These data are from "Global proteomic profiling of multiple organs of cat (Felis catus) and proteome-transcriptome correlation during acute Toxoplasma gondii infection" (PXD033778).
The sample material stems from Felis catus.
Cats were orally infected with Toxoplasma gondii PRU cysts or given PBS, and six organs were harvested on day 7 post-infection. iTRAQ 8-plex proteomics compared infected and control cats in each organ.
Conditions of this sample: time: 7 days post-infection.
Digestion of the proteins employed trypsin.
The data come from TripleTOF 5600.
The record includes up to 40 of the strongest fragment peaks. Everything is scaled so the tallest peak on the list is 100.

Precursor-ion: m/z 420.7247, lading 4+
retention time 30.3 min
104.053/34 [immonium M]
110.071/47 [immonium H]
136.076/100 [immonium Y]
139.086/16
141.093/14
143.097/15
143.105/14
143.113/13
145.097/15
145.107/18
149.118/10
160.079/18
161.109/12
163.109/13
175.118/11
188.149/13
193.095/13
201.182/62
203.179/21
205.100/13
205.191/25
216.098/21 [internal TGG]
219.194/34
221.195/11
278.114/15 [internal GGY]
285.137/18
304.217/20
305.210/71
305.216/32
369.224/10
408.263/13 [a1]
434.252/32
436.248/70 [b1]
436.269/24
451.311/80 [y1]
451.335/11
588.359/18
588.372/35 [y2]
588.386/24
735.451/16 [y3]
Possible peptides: {"[+304.2054]-MMTGGYFHK[+304.2054]": "strong"}
Modified residues: an iTRAQ 8-plex tag on the N-terminus and an iTRAQ 8-plex tag on K9
Elemental formula: C62[13C]14H118N18[15N]2O18S2
Calculated monoisotopic mass: 1678.8785 Da
Mass error: -5.2 ppm
Intensity explained: 41%
Bond coverage: 4 of 8
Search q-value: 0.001